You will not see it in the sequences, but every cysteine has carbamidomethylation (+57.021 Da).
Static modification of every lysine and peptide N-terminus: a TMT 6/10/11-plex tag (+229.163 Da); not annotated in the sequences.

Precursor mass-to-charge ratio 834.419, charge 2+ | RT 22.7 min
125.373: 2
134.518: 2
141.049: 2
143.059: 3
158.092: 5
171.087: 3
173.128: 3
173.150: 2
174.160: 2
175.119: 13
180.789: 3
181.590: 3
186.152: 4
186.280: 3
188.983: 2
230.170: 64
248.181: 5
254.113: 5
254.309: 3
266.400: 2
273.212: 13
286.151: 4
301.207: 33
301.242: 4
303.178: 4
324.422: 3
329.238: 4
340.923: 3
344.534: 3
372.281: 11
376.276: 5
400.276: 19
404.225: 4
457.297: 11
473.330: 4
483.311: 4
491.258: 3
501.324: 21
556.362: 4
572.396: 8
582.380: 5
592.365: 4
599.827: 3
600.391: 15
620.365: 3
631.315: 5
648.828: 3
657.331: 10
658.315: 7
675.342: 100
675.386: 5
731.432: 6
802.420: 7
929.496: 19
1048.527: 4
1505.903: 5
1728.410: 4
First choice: AVTVMM(ox)DPSSTQR
ID confidence: probable
Mods: oxidation on M6 | Molecular formula: C65[13C]4H119N18[15N]O24S2 | Monoisotopic mass: 1666.8221 Da | Explained intensity: 75% | Bonds covered: 10 of 12 | Measured neutral mass: 1666.823 Da | Residues whose order the peaks leave open: M6-D7, P8-S9
Interpreted peaks: 158.092 [y(1)-NH3] | 175.119 [y(1)] | 230.170 [whole tag] | 273.212 [a(1)] | 286.151 [y(2)-NH3] | 301.207 [b(1)] | 303.178 [y(2)] | 372.281 [a(2)] | 400.276 [b(2)] | 404.225 [y(3)] | 473.330 [a(3)] | 483.311 [b(3)-H2O] | 491.258 [y(4)] | 501.324 [b(3)] | 572.396 [a(4)] | 582.380 [b(4)-H2O] | 600.391 [b(4)] | 657.331 [y(6)-H2O] | 658.315 [y(6)-NH3] | 675.342 [y(6)] | 731.432 [b(5)] | 802.420 [prec-CH4SO^2] | 929.496 [b(7)-CH4SO]

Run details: The sample under study is from Rattus norvegicus. Sample details: material: whole brain. Protease used: trypsin. The spectra come from Orbitrap Fusion, and fragmentation was by HCD.